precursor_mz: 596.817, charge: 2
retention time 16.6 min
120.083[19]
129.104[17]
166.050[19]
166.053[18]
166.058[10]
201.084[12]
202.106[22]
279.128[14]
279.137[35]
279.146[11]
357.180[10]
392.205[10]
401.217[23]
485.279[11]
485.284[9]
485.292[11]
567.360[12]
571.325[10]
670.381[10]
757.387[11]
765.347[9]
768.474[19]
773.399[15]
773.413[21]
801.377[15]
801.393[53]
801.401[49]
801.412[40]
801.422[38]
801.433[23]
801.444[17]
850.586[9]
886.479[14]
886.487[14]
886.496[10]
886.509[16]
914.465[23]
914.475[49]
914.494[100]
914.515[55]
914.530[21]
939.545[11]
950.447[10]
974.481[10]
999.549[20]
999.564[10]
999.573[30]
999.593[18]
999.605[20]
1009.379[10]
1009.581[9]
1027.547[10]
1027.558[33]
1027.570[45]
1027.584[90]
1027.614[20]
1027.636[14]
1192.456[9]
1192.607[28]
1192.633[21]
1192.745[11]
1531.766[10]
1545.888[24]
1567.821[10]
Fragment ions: 166.053 = y1 +M[Oxidation], 279.137 = y2 +I, 201.084 = b2 +AE, 571.325 = b5 +RLT, 801.412 = b7 +TE, 914.494 = b8 +L, 1027.584 = b9 +I, 392.205 = b7-H2O(2+), 1009.581 = b9-H2O, 773.413 = a7, 886.496 = a8
Match: AERLTTELIM[Oxidation] [0.99]
Mods: oxidation on M10; Formula: C50H89N13O18S; Share of listed intensity explained: 26%; Neutral mass: 1191.619 Da; Order not shown by the fragments: A1-E2, R3-T5, T6-E7

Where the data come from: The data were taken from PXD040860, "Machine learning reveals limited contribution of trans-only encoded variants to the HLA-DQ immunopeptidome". The sample comes from Homo sapiens. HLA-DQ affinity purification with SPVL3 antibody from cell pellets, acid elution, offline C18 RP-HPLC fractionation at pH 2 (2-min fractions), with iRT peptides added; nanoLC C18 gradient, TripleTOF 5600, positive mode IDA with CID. The sample: run type: fraction series; strain: IHW09084; material: HLA-homozygous B lymphoblastoid cells; medium: RPMI with 15% fetal bovine serum and sodium pyruvate; extract: HLA-DQ-bound peptides (SPVL3 antibody affinity eluate); fraction: RP-HPLC fraction 22. Protease: none. Which instrument? TripleTOF 5600.